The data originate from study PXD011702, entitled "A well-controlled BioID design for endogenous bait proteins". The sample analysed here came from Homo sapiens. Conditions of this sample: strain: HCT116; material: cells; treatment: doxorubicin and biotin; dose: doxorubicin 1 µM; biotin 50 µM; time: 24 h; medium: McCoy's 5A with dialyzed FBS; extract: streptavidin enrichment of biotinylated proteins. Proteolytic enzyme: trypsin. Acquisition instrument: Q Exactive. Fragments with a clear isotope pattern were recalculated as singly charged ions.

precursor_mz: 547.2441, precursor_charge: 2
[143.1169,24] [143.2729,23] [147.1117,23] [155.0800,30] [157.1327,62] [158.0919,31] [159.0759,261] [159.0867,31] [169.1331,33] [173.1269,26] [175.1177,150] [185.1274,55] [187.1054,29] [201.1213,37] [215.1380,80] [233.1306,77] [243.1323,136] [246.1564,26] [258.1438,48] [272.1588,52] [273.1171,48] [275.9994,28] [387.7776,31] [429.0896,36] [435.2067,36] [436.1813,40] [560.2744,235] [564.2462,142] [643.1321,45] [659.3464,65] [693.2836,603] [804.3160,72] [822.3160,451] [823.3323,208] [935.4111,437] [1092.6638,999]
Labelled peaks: 175.1177: y1 | 435.2067: y3 | 564.2462: y4 | 693.2836: y5 | 822.3160: y6 | 935.4111: y7 | 159.0759: b2 | 272.1588: b3 | 158.0919: y1-17 | 804.3160: y6-18 | 157.1327: int(AL-28) | 185.1274: int(AL) | 215.1380: int(LE-28) | 243.1323: int(LE)
Match: SALEEEMER, probability 0.99
Theoretical neutral mass: 1092.4757 Da; Mass error: -1.9 ppm; From protein: Heme oxygenase 2 (HMOX2, P30519); Location: 79-87; Residues the ladder does not order: S1-A2, M7-E8